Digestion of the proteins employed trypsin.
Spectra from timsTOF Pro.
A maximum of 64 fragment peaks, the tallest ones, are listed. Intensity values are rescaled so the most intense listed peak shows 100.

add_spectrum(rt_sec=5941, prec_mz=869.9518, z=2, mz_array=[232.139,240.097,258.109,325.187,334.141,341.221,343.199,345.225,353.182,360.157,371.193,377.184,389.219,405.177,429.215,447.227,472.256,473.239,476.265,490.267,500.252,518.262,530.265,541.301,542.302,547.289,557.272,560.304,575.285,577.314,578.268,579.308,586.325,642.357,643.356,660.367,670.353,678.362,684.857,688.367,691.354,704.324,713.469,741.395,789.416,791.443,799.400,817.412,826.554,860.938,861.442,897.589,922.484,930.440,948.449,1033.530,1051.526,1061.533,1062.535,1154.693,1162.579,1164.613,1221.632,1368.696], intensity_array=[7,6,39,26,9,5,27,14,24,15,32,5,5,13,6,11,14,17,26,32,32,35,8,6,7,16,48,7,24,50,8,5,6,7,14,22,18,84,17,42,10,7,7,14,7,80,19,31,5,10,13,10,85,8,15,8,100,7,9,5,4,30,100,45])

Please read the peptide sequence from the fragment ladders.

The precursor sits at m/z 869.9518 with charge 2+, so the neutral mass is 1737.889 Da.

y ions: C-terminus first, starting mass water plus a proton (19.018):
y2 232.139: +213.121 = a mass that would fit G + R, or N + V
y3 345.225: +113.086 = L/I
y4 476.265: +131.040 = M
y5 577.314: +101.049 = T
y6 678.362: +101.048 = T
y7 791.443: +113.081 = L/I
y8 922.484: +131.041 = M
y9 1051.526: +129.042 = E
y10 1164.613: +113.087 = L/I
y11 1221.632: +57.019 = G
y12 1368.696: +147.064 = F
Mass difference, last y ion to MH+: 370.20 = a stretch of undetermined residues

b ladder, starting at 1.007 for a proton, read from the N-terminus:
b 258.109: +257.102 = a mass that would fit A + W, or C(+57.02) + P, or E + Q
b 371.193: +113.084 = L/I
b 518.262: +147.069 = F
b 575.285: +57.023 = G
b 688.367: +113.082 = L/I
b 817.412: +129.045 = E
b 948.449: +131.037 = M
b 1061.533: +113.084 = L/I
b 1162.579: +101.046 = T

Partial sequence: (257.102 Da)LFGLEMLTTML(213.121 Da). Mass does not tell L from I, so L stands for either.

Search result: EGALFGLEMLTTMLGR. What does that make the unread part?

EGA weighs 257.101, for the gap of 257.102.
GR weighs 213.123, for the gap of 213.121.
Calculated mass 1737.879 Da; observed 1737.889 Da.

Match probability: 99%
Peak identities: {"y(2)": 232.139, "b(3)-H2O": 240.097, "b(3)": 258.109, "internal TTM": 334.141, "a(4)": 343.199, "y(3)": 345.225, "b(4)-H2O": 353.182, "b(4)": 371.193, "internal GALF": 389.219, "internal FGLE": 447.227, "y(4)": 476.265, "a(5)": 490.267, "b(5)-H2O": 500.252, "b(5)": 518.262, "a(6)": 547.289, "b(6)-H2O": 557.272, "b(6)": 575.285, "y(5)": 577.314, "a(7)": 660.367, "b(7)-H2O": 670.353, "y(6)": 678.362, "y(12)++": 684.857, "b(7)": 688.367, "y(13)++": 741.395, "a(8)": 789.416, "y(7)": 791.443, "b(8)-H2O": 799.400, "b(8)": 817.412, "precursor-H2O++": 860.938, "precursor-NH3++": 861.442, "y(8)": 922.484, "b(9)-H2O": 930.440, "b(9)": 948.449, "y(9)-H2O": 1033.530, "y(9)": 1051.526, "b(10)": 1061.533, "b(10) isotope": 1062.535, "b(11)": 1162.579, "y(10)": 1164.613, "y(11)": 1221.632, "y(12)": 1368.696}
Likely co-fragmented peptide: GPAVFLEQAIIQLALR, 2+, precursor 870.02. Ions: b(4) 325.187, b(5) 472.256, y(6) 713.469, y(7) 826.554, y(8) 897.589, y(10) 1154.693